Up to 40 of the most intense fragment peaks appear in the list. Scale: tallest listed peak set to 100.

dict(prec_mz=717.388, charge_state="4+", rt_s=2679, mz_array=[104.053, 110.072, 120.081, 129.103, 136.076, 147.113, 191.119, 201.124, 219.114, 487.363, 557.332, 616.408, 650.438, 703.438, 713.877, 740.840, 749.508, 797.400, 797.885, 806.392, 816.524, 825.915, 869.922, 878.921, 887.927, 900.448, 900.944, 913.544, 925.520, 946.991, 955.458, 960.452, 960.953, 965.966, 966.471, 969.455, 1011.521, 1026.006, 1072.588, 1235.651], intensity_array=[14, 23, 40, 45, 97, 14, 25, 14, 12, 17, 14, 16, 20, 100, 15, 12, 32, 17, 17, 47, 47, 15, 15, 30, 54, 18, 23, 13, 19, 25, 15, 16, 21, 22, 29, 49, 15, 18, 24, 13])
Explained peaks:
104.053	Imm-M
110.072	Imm-H
129.103	y1-H2O
136.076	Imm-Y
147.113	y1
201.124	int(LS)
487.363	y4
616.408	y5
703.438	y6
740.840	b14-H2O^2
797.885	b15-NH3^2
806.392	b15^2
816.524	y7
878.921	b16-H2O^2
887.927	b16^2
960.452	b17-H2O^2
960.953	b17-NH3^2
969.455	b17^2
1026.006	b18^2
Interpretation: EASPSKATTLDMHELYYLLSEIKVK, 0.90
Theoretical neutral mass: 2865.4834 Da; Explained intensity: 61%; Bonds covered: 8 of 24; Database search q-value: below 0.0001; Protein match: CBS domain protein/ACT domain protein (DVU_2774, Q727T0); Location: 55-79; Protein's organism: Nitratidesulfovibrio vulgaris; Observed mass: 2865.523 Da; Stretches of unproven order: E1-L15, I22-V24

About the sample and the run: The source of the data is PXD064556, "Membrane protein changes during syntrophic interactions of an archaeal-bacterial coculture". The study's record names Nitratidesulfovibrio vulgaris str. Hildenborough and Methanococcus maripaludis S2. Recorded for this sample: material: whole cells; medium: CCMA medium, anaerobic, 37 °C; time: stationary phase. Protease: trypsin. Recorded with HCD fragmentation (instrument: Orbitrap Exploris 480).